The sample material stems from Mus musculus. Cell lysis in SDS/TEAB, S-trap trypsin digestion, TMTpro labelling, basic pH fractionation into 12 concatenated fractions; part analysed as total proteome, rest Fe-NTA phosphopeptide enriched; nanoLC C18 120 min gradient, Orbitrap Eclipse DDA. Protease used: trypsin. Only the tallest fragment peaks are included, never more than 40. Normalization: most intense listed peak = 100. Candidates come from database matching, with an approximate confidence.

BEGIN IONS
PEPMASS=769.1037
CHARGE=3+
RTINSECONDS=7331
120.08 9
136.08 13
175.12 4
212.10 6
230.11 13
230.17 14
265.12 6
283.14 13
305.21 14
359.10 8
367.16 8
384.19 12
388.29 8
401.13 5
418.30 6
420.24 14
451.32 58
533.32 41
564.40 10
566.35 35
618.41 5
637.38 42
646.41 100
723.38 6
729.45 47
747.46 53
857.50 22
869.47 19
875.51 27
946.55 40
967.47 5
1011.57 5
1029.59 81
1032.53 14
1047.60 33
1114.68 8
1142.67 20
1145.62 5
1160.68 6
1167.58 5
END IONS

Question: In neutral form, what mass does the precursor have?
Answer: A neutral mass of 2304.289 Da follows from (m/z − 1.00728) × 3.

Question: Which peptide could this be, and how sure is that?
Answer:
#1 (+304.21)-DLITQATLLYTMADK(+304.21), 99%

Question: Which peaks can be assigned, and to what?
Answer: b(3) = 646.41, b(7)-H2O = 1029.59, y(1) = 451.32, b(4) = 747.46, b(4)-H2O = 729.45, y(3) = 637.38, b(2) = 533.32, b(6) = 946.55, y(2) = 566.35, b(7) = 1047.60, b(5) = 875.51, b(5)-H2O = 857.50, b(8)-H2O = 1142.67, y(5) = 869.47, b(1) = 420.24, cleaved tag = 305.21, y(6) = 1032.53, internal-TQ = 230.11, immonium Y = 136.08, internal-TQ-H2O = 212.10, b(8) = 1160.68, a(3) = 618.41, y(7) = 1145.62